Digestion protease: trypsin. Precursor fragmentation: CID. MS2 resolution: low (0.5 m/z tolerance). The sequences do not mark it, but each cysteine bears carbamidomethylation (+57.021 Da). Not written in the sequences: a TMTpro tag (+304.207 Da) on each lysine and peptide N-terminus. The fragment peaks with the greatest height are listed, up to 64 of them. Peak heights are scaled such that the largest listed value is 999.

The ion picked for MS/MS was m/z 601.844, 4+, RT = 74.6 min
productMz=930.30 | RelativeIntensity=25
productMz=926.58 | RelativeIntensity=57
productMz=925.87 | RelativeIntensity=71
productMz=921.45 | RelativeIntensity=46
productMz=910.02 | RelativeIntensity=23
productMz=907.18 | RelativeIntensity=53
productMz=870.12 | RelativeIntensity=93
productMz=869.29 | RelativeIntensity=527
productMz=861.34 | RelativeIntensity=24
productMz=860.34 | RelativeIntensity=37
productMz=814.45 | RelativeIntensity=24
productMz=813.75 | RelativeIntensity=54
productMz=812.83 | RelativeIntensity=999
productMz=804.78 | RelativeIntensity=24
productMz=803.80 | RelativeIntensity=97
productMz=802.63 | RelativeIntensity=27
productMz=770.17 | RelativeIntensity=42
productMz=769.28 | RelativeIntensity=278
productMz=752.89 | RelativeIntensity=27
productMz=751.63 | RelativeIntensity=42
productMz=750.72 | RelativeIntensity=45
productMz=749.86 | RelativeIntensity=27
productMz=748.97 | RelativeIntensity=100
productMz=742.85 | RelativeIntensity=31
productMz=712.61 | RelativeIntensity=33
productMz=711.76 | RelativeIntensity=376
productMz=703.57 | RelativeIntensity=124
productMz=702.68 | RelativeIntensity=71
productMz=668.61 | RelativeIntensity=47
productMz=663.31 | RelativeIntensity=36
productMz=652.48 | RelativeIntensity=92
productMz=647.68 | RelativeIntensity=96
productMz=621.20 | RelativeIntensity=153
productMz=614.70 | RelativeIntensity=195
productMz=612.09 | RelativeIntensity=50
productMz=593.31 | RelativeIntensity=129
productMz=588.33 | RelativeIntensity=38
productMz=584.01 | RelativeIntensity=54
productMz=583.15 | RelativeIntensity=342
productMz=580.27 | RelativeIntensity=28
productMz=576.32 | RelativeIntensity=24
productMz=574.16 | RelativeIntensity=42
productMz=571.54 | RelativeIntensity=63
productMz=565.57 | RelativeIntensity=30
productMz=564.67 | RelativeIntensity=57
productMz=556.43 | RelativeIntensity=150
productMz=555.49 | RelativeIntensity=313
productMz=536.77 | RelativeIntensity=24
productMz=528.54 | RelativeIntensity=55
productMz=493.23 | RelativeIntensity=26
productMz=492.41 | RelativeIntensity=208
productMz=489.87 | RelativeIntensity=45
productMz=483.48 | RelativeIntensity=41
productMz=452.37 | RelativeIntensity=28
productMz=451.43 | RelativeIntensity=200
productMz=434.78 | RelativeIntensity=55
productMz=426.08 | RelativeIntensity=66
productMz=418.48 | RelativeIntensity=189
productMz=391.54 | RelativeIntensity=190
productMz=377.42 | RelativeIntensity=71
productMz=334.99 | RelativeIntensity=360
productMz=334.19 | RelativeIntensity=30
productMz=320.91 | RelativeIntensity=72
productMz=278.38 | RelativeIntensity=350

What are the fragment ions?
b2^2 278.38
b3^2 334.99
b4^2 391.54
b1 418.48
y1 451.43
y1 iso1 452.37
b6^2 492.41
b2 555.49
y6^2 583.15
b12^3 614.70
b8^2 621.20
y7^2 647.68
b13^3 652.48
b3 668.61
y8^2 711.76
y9^2 769.28
y10-H2O^2 803.80
y10^2 812.83
y11^2 869.29

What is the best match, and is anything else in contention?
IHLLSDQEWREELK
Estimated confidence: confident

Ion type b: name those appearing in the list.
b1, b2, b3, b4, b6, b8, b12 and b13.

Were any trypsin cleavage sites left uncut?
Uncut after R10; total 1.

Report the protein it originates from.
Nuclear GTPase SLIP-GC (NUGGC, Q68CJ6), residues 154 to 167.